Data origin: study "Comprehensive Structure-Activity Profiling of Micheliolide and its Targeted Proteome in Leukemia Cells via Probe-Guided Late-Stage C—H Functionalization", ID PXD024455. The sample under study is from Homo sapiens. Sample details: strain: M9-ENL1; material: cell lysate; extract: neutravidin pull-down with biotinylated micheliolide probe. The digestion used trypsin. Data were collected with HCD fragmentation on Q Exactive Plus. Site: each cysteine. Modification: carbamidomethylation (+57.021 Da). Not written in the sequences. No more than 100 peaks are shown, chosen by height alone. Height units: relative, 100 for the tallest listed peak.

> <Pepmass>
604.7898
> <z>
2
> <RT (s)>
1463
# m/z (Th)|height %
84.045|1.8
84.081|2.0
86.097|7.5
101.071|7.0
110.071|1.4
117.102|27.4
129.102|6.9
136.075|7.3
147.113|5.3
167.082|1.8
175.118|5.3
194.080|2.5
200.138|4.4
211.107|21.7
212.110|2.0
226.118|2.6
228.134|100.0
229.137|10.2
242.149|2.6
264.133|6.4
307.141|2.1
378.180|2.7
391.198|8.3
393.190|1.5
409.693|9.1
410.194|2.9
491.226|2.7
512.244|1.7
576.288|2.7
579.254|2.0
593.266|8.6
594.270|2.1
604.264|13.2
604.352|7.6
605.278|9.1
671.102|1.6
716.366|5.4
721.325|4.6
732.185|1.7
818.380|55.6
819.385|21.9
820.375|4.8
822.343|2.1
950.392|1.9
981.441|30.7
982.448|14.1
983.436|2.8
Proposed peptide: VQYPQSQACK
Probability correct: 99%
Lower-ranked matches: nothing close
Formula: C51H81N15O17S
Monoisotopic mass: 1207.5656 Da
Backbone bonds with an ion: 7 of 9
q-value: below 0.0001
Measured neutral mass: 1207.565 Da
Order not shown by the fragments: V1-Q2, S6-Q7
Labelled peaks:
* 84.045 = immonium Q-NH3
* 84.081 = immonium K-NH3
* 101.071 = immonium Q
* 129.102 = y1-H2O
* 136.075 = immonium Y
* 147.113 = y1
* 200.138 = a2
* 211.107 = b2-NH3
* 212.110 = b2-NH3 iso1
* 226.118 = int(PQ)
* 228.134 = b2
* 229.137 = b2 iso1
* 307.141 = y2
* 378.180 = y3
* 391.198 = b3
* 409.693 = y7^2+
* 410.194 = y7^2+ iso1
* 491.226 = y8^2+
* 512.244 = int(PQSQA)
* 593.266 = y5
* 594.270 = y5 iso1
* 721.325 = y6
* 818.380 = y7
* 819.385 = y7 iso1
* 981.441 = y8
* 982.448 = y8 iso1